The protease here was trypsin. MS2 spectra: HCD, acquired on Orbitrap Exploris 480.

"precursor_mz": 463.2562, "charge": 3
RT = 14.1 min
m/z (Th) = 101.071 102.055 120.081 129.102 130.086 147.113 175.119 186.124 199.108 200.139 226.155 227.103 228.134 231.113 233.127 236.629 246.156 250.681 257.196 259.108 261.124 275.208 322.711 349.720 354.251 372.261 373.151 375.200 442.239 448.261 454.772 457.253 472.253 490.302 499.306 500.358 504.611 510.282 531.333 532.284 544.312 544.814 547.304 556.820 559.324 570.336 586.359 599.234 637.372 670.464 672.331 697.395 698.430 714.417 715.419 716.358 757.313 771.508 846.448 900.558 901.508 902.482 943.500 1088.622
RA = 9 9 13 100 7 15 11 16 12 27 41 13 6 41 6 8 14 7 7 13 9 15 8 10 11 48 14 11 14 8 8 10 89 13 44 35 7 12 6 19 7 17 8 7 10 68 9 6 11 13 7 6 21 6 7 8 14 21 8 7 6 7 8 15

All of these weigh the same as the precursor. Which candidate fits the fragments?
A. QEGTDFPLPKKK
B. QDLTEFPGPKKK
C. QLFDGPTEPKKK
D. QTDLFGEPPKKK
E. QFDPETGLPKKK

Choose E, QFDPETGLPKKK.

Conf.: 98%
Labelled peaks: y1 147.113; y2 275.208; y4 500.358; y4²⁺ 250.681; y6 670.464; y7 771.508; y8 900.558; y9²⁺ 499.306; y10²⁺ 556.820; y1-H2O 129.102; y1-NH3 130.086; y2-H2O 257.196; y9-H2O²⁺ 490.302; b2-NH3 259.108; b3-H2O 373.151; b7-H2O 757.313; a1 101.071; parent-H2O³⁺ 457.253; int. PKK 354.251; E immonium 102.055; F immonium 120.081
Another precursor seems to contribute: IGKPYIQVDPKK, 3+, precursor 462.61. Ions: y3 372.261; b5 559.324; y5 586.359; y6 714.417